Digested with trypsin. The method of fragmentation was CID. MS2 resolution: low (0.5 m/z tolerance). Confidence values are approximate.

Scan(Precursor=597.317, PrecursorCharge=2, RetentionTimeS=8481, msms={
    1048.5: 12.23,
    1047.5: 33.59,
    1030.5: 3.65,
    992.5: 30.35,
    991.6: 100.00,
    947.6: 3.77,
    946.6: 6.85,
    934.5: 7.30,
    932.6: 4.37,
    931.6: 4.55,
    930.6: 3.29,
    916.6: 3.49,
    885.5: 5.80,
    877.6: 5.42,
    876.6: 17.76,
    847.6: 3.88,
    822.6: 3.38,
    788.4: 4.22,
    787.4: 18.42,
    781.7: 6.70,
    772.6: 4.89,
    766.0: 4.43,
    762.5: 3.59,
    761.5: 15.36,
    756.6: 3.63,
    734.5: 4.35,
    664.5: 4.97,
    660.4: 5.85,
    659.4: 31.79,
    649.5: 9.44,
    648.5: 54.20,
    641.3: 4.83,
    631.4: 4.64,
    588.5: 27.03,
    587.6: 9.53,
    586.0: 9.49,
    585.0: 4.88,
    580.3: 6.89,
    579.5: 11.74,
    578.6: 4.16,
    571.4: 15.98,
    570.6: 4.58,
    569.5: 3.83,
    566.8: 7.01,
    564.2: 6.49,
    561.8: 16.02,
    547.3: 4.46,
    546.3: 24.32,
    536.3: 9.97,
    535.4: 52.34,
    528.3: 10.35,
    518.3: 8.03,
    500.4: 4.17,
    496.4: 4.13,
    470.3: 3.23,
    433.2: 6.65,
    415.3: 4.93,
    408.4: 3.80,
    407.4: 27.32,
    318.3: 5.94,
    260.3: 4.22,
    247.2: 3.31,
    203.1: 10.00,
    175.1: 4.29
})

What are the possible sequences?
AMDDLIQFLK
How sure: 99%

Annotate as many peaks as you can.
- y2, 260.3
- y3, 407.4
- y4, 535.4
- y5, 648.5
- y6, 761.5
- y7, 876.6
- y8, 991.6
- y8²⁺, 496.4
- y9²⁺, 561.8
- b2, 203.1
- b3, 318.3
- b4, 433.2
- b5, 546.3
- b6, 659.4
- b7, 787.4
- b8, 934.5
- b9, 1047.5
- b4-H2O, 415.3
- b5-H2O, 528.3
- b6-H2O, 641.3
- b8-H2O, 916.6
- b9-NH3, 1030.5
- a2, 175.1
- y4-NH3 or a5, 518.3
- prec-H2O²⁺, 588.5
- y3 M+1, 408.4
- y4 M+1, 536.3
- b5 M+1, 547.3
- y5 M+1, 649.5
- b6 M+1, 660.4
- y6 M+1, 762.5
- b7 M+1, 788.4
- y7 M+1, 877.6
- y8 M+1, 992.5
- b9 M+1, 1048.5